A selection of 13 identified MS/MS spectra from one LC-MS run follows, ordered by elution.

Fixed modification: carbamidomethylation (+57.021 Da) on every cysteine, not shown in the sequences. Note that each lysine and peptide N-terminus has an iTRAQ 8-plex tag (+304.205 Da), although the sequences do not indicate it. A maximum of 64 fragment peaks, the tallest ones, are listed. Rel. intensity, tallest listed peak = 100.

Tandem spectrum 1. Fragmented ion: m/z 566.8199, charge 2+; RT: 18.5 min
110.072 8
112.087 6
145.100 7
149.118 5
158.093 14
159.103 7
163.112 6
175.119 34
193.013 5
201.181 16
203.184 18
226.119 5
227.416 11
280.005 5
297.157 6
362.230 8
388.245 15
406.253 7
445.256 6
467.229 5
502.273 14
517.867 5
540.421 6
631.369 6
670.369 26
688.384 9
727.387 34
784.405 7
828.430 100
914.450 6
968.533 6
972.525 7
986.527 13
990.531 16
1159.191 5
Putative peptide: TGPAGAAGAR
P(correct): 0.98
Error: -4.5 ppm
Bonds covered: 5 of 9
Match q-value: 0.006
Residues whose order the peaks leave open: P3-A4, A6-A9
Fragment assignments:
175.119,y1
445.256,y5
502.273,y6
670.369,y8
727.387,y9
406.253,b1
631.369,b4
688.384,b5
158.093,y1-NH3
226.119,GPA internal
297.157,PAGA internal
112.087,imm(R-NH3)

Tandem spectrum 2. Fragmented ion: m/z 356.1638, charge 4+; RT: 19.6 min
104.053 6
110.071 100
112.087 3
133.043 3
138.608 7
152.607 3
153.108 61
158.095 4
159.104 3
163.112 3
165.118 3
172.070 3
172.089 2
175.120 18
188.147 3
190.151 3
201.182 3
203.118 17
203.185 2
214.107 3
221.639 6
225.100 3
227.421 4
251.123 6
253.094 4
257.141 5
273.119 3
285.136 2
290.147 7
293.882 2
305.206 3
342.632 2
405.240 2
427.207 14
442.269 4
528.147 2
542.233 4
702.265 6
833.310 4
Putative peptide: HFMCDHDR
P(correct): 0.99
Error: -1.5 ppm
Bonds covered: 7 of 7
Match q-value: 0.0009
Residues whose order the peaks leave open: none
Fragment assignments:
175.120,y1
290.147,y2
427.207,y3
214.107,y3(2+)
542.233,y4
702.265,y5
833.310,y6
442.269,b1
221.639,b1(2+)
158.095,y1-NH3
273.119,y2-NH3
342.632,y5-H2O(2+)
225.100,DH-CO internal
253.094,DH internal
104.053,imm(M)
110.071,imm(H)
112.087,imm(R-NH3)
133.043,imm(C(cam))

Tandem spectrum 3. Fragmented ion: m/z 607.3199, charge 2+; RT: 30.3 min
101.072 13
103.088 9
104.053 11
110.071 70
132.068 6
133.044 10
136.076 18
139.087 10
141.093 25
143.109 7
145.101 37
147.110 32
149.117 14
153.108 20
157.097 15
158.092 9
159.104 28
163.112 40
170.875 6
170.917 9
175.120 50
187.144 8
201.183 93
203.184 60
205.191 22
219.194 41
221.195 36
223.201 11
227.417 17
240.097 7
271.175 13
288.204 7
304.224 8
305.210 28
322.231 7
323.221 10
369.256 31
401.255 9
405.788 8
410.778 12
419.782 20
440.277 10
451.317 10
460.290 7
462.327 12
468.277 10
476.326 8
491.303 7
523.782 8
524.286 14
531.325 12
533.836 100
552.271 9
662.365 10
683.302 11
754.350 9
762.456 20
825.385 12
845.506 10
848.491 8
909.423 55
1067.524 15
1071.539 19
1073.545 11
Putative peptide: SCMAATLR
P(correct): 0.90
Error: -0.8 ppm
Bonds covered: 6 of 7
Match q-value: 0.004
Protein match: Nuclear RNA export factor 1 (NXF1, A0A452E2P3)
Residues whose order the peaks leave open: S1-C2
Fragment assignments:
175.120,y1
288.204,y2
460.290,y4
531.325,y5
662.365,y6
552.271,b2
754.350,b4
825.385,b5
158.092,y1-NH3
271.175,y2-NH3
524.286,a2
104.053,imm(M)
133.044,imm(C(cam))
305.210,tag ion

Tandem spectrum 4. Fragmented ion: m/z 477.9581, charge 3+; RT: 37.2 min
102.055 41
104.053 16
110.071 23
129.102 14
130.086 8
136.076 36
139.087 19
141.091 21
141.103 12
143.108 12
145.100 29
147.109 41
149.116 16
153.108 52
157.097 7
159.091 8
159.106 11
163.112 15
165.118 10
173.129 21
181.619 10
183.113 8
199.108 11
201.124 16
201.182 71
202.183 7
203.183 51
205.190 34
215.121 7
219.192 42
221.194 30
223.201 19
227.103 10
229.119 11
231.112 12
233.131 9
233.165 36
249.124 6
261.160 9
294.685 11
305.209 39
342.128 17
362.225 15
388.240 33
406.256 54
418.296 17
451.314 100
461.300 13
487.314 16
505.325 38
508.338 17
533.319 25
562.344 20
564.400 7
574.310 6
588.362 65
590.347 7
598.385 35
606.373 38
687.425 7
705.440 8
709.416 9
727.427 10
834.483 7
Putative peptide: TVTVEFK
P(correct): 0.99
Error: -4.9 ppm
Bonds covered: 6 of 6
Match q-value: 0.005
Residues whose order the peaks leave open: none
Fragment assignments:
451.314,y1
598.385,y2
727.427,y3
406.256,b1
505.325,b2
606.373,b3
705.440,b4
834.483,b5
709.416,y3-H2O
487.314,b2-H2O
588.362,b3-H2O
687.425,b4-H2O
102.055,imm(E)
305.209,tag ion

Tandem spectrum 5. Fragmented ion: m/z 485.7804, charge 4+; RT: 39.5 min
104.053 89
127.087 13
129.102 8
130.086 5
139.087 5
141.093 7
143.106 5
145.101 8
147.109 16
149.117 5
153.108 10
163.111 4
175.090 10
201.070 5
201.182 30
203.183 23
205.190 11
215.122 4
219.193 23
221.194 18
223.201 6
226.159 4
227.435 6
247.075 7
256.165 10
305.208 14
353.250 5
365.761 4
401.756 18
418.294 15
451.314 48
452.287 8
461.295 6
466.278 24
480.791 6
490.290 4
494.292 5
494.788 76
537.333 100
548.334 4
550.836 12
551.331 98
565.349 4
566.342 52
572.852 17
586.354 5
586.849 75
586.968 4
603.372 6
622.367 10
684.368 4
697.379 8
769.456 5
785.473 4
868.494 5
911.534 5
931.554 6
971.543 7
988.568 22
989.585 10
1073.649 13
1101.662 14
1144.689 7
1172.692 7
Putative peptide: LIRDEGLAAMDK
P(correct): 0.99
Error: -5.0 ppm
Bonds covered: 9 of 11
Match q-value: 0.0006
Protein match: Aspartyl/asparaginyl beta-hydroxylase (ASPH, A0A452GAT4)
Residues whose order the peaks leave open: I2-D4
Fragment assignments:
451.314,y1
226.159,y1(2+)
566.342,y2
697.379,y3
418.294,b1
401.756,b4(2+)
931.554,b5
466.278,b5(2+)
988.568,b6
494.788,b6(2+)
1101.662,b7
551.331,b7(2+)
1172.692,b8
586.849,b8(2+)
622.367,b9(2+)
548.334,y2-H2O
785.473,b4-NH3
971.543,b6-NH3
1144.689,a8
247.075,MD internal
256.165,LAA internal
104.053,imm(M)

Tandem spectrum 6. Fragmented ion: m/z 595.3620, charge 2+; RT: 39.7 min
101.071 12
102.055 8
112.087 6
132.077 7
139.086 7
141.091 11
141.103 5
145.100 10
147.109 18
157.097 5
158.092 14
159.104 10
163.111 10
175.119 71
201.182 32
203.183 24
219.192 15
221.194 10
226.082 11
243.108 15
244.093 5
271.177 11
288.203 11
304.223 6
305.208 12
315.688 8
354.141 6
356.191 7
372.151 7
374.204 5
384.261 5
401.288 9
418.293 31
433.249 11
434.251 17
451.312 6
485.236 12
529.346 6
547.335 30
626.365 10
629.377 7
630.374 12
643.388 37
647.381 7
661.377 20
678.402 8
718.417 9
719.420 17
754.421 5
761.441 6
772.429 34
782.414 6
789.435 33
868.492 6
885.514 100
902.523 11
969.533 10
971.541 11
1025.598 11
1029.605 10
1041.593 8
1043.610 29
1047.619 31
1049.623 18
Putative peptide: LENQLLR
P(correct): 0.99
Error: -3.3 ppm
Bonds covered: 6 of 6
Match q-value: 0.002
Residues whose order the peaks leave open: none
Fragment assignments:
175.119,y1
288.203,y2
401.288,y3
529.346,y4
643.388,y5
772.429,y6
418.293,b1
547.335,b2
661.377,b3
789.435,b4
902.523,b5
158.092,y1-NH3
271.177,y2-NH3
384.261,y3-NH3
626.365,y5-NH3
754.421,y6-H2O
885.514,b5-NH3
761.441,a4
226.082,EN-H2O internal
243.108,NQ internal
244.093,EN internal
354.141,ENQ-H2O internal
356.191,NQL internal
372.151,ENQ internal
485.236,ENQL internal
101.071,imm(Q)
102.055,imm(E)
112.087,imm(R-NH3)

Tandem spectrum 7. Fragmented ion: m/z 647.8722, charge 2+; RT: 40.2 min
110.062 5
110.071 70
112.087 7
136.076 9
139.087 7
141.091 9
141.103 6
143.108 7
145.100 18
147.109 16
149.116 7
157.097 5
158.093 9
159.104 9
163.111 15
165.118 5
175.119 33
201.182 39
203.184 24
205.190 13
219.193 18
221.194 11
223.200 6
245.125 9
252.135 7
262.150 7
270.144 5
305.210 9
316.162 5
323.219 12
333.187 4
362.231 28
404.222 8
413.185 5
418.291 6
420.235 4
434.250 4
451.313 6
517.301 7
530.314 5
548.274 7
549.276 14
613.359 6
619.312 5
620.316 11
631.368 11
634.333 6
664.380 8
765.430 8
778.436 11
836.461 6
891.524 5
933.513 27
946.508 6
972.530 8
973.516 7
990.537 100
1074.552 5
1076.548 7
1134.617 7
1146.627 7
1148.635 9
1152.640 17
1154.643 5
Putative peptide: GPATFLAASR
P(correct): 0.99
Error: -3.8 ppm
Bonds covered: 9 of 9
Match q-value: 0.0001
Residues whose order the peaks leave open: none
Fragment assignments:
175.119,y1
262.150,y2
333.187,y3
404.222,y4
517.301,y5
664.380,y6
765.430,y7
836.461,y8
933.513,y9
362.231,b1
530.314,b3
631.368,b4
778.436,b5
891.524,b6
158.093,y1-NH3
245.125,y2-NH3
316.162,y3-NH3
613.359,b4-H2O
252.135,PAT-H2O internal
270.144,PAT internal
112.087,imm(R-NH3)
305.210,tag ion

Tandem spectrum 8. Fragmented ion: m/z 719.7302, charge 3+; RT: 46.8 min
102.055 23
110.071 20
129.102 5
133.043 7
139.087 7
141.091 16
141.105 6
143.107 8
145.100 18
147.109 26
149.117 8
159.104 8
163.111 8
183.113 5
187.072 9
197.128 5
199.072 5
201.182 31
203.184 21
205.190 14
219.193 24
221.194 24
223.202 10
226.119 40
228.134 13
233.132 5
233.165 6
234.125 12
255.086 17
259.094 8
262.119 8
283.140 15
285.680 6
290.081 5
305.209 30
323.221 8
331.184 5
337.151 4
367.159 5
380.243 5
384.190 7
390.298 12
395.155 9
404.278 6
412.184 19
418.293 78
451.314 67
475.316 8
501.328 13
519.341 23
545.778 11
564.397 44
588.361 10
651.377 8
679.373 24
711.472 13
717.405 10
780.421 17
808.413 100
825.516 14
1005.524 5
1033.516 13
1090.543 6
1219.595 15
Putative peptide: ITCEPQGEINFLK
P(correct): 0.99
Error: -3.4 ppm
Bonds covered: 11 of 12
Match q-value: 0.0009
Residues whose order the peaks leave open: P5-Q6
Fragment assignments:
451.314,y1
564.397,y2
711.472,y3
825.516,y4
418.293,b1
519.341,b2
679.373,b3
808.413,b4
1033.516,b6
1090.543,b7
1219.595,b8
501.328,b2-H2O
390.298,a1
651.377,a3
780.421,a4
1005.524,a6
187.072,GE internal
226.119,PQ internal
228.134,IN internal
234.125,NF-CO internal
262.119,NF internal
283.140,PQG internal
290.081,CE internal
102.055,imm(E)
133.043,imm(C(cam))
305.209,tag ion

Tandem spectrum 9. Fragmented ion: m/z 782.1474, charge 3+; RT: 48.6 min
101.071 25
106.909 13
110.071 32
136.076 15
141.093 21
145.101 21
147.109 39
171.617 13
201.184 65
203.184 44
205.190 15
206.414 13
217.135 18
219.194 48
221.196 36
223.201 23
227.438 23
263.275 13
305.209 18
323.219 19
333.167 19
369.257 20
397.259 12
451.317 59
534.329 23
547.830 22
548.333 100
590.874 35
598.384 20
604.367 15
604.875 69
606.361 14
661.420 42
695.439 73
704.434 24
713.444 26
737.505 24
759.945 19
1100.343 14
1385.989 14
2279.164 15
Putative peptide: KTQELLSQLPFK
P(correct): 0.99
Error: -3.8 ppm
Bonds covered: 7 of 11
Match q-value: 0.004
Residues whose order the peaks leave open: T2-E4, S7-L9
Fragment assignments:
451.317,y1
598.384,y2
695.439,y3
737.505,b1
369.257,b1(2+)
548.333,b4(2+)
604.875,b5(2+)
661.420,b6(2+)
101.071,imm(Q)

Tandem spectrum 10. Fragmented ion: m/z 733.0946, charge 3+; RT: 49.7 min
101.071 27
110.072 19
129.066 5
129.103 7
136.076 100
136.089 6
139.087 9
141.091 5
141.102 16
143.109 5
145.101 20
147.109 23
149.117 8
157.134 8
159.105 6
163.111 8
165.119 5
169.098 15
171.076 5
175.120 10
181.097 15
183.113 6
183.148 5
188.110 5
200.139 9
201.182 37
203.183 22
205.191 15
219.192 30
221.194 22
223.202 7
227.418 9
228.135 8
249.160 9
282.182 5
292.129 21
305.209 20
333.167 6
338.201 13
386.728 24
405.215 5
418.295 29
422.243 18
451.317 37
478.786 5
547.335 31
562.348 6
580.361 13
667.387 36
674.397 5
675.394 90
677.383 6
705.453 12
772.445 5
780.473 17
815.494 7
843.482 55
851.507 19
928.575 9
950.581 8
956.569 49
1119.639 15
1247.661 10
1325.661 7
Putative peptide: LEQPALYQVALSEK
P(correct): 0.99
Error: +0.2 ppm
Bonds covered: 13 of 13
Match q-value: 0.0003
Protein match: Nicotinate phosphoribosyltransferase (NAPRT, A0A8C2NN19)
Residues whose order the peaks leave open: none
Fragment assignments:
451.317,y1
580.361,y2
667.387,y3
780.473,y4
851.507,y5
950.581,y6
418.295,b1
547.335,b2
675.394,b3
772.445,b4
843.482,b5
956.569,b6
1119.639,b7
562.348,y2-H2O
815.494,a5
928.575,a6
141.102,PA-CO internal
169.098,PA internal
200.139,QV-CO internal
228.135,QV internal
282.182,PAL internal
292.129,YQ internal
101.071,imm(Q)
136.076,imm(Y)
305.209,tag ion

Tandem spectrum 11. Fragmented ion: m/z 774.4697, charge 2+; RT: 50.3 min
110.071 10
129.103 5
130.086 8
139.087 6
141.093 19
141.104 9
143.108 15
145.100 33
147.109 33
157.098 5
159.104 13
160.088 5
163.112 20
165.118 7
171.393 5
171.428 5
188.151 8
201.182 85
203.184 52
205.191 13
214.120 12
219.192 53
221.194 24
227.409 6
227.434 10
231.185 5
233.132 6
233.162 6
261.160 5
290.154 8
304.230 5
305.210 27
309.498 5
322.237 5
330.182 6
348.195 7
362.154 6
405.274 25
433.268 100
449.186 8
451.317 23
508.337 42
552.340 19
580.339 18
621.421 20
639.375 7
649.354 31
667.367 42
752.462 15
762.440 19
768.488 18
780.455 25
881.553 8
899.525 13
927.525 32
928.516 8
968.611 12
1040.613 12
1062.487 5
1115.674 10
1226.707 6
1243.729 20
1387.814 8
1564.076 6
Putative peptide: QFSLFLGK
P(correct): 0.99
Error: -5.4 ppm
Bonds covered: 7 of 7
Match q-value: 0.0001
Residues whose order the peaks leave open: none
Fragment assignments:
451.317,y1
508.337,y2
621.421,y3
768.488,y4
968.611,y6
1115.674,y7
433.268,b1
580.339,b2
667.367,b3
780.455,b4
927.525,b5
1040.613,b6
649.354,b3-H2O
762.440,b4-H2O
405.274,a1
552.340,a2
639.375,a3
752.462,a4
899.525,a5
233.162,LF-CO internal
261.160,LF internal
305.210,tag ion

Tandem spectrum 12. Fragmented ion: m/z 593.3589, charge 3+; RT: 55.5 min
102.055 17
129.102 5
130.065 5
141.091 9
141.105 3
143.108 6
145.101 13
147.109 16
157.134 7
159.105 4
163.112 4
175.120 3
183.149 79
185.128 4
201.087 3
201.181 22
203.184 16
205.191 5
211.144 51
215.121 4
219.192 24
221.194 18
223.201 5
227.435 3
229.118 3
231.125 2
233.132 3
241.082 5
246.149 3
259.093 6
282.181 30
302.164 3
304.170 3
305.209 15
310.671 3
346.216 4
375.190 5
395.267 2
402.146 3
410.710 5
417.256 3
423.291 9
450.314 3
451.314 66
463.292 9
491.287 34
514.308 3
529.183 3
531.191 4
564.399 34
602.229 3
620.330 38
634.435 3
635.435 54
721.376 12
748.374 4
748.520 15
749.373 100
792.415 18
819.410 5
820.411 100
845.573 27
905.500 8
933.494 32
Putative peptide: WEEAIPLALK
P(correct): 0.99
Error: -2.8 ppm
Bonds covered: 9 of 9
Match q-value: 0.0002
Residues whose order the peaks leave open: none
Fragment assignments:
451.314,y1
564.399,y2
635.435,y3
748.520,y4
845.573,y5
423.291,y5(2+)
491.287,b1
620.330,b2
749.373,b3
820.411,b4
933.494,b5
463.292,a1
721.376,a3
792.415,a4
905.500,a5
157.134,AI-CO internal
183.149,IP-CO internal
185.128,AI internal
201.087,EA internal
211.144,IP internal
241.082,EE-H2O internal
259.093,EE internal
282.181,AIP internal
102.055,imm(E)
305.209,tag ion

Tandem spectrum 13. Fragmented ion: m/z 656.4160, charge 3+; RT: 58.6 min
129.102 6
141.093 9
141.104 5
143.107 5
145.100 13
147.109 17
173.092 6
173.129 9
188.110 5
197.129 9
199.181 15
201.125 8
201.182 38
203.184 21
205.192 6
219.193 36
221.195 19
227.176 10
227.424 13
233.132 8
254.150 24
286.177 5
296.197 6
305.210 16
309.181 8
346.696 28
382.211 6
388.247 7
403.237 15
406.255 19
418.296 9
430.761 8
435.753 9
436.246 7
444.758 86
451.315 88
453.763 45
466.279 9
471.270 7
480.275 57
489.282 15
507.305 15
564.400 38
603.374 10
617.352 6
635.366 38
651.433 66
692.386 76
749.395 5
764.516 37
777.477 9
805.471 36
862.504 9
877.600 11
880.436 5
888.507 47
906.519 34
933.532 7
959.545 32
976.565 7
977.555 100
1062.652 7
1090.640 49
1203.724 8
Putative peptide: TTQGLTALLLSLK
P(correct): 0.99
Error: -1.3 ppm
Bonds covered: 12 of 12
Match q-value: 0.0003
Residues whose order the peaks leave open: none
Fragment assignments:
451.315,y1
564.400,y2
651.433,y3
764.516,y4
877.600,y5
406.255,b1
507.305,b2
635.366,b3
692.386,b4
805.471,b5
906.519,b6
977.555,b7
1090.640,b8
1203.724,b9
617.352,b3-H2O
888.507,b6-H2O
959.545,b7-H2O
777.477,a5
173.092,TA internal
173.129,LS-CO internal
199.181,LL-CO internal
201.125,LS internal
227.176,LL internal
286.177,LTA internal
305.210,tag ion

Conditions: The sample material stems from Capra hircus. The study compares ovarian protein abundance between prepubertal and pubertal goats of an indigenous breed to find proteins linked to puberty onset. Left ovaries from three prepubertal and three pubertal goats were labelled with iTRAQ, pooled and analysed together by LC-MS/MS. Sample details: strain: Anhui white goat; material: ovary; itraq mix: prepubertal and pubertal ovaries. Cleaved with trypsin. Measurements were performed with Q Exactive HF as the instrument.